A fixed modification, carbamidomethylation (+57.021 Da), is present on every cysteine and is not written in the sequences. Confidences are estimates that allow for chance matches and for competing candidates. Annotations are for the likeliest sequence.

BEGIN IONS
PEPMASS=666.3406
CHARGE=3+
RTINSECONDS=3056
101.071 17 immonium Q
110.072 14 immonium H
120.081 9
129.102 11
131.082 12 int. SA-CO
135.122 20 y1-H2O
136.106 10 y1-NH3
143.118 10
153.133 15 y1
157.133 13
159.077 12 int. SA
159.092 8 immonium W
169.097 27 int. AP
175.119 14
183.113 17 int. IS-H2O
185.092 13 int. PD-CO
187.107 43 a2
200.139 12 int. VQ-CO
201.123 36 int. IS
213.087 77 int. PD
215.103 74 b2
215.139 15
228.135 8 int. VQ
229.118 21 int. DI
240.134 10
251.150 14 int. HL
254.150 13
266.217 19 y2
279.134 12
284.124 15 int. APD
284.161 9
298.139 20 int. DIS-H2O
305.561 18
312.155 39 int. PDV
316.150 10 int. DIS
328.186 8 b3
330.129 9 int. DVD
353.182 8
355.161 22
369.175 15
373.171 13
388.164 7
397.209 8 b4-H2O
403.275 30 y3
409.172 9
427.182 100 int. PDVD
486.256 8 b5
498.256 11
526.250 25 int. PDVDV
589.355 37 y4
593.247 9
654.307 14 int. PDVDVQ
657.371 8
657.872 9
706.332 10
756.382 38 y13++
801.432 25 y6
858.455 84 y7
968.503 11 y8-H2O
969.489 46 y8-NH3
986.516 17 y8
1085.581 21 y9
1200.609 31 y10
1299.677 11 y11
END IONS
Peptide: VDISAPDVDVQGPDWHLK[Label:13C(6)]
Est. probability: 0.99
Modified residues: a heavy SILAC label on K18
Molecular formula: C83[13C]6H135N23O29
Calculated mass: 1995.9997 Da
Matched intensity: 81%
Bond coverage: 13 of 17
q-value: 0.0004
Organism: Mus musculus
Precursor neutral mass: 1996.000 Da

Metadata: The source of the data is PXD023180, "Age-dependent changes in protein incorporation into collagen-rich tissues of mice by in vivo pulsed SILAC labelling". Sample organism: Mus musculus. For digestion, trypsin was used. Fragmented using HCD.